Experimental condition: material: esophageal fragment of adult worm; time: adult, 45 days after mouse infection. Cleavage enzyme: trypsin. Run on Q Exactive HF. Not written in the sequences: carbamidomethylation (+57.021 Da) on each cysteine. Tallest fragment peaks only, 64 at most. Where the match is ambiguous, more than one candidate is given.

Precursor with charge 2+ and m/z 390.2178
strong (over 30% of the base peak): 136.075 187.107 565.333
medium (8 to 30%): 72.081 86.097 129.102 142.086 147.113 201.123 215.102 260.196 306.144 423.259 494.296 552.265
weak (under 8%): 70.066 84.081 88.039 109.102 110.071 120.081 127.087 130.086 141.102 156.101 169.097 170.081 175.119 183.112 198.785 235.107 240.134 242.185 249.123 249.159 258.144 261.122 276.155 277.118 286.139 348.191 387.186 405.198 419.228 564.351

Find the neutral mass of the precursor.
778.421 Da. Working: subtract the proton mass 1.00728 from the m/z, then multiply by 2.

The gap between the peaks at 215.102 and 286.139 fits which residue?
The interval measures 71.037 and matches alanine (A), residue mass 71.037.

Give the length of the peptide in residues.
7 amino acid residues.

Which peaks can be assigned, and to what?
147.11 (y1 +K); 260.20 (y2 +I); 423.26 (y3 +Y); 494.30 (y4 +A); 565.33 (y5 +A); 215.10 (b2 +DV); 286.14 (b3 +A); 129.10 (y1-H2O); 130.09 (y1-NH3); 242.19 (y2-H2O); 88.04 (a1); 187.11 (a2); 258.14 (a3); 235.11 (internal-AY); 306.14 (internal-AAY); 348.19 (internal-AYI); 419.23 (internal-AAYI); 72.08 (Imm-V); 84.08 (Imm-K-NH3); 86.10 (Imm-L/I); 136.08 (Imm-Y)

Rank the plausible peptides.
DVAAYIK 99%

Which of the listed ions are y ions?
y1, y2, y3, y4 and y5.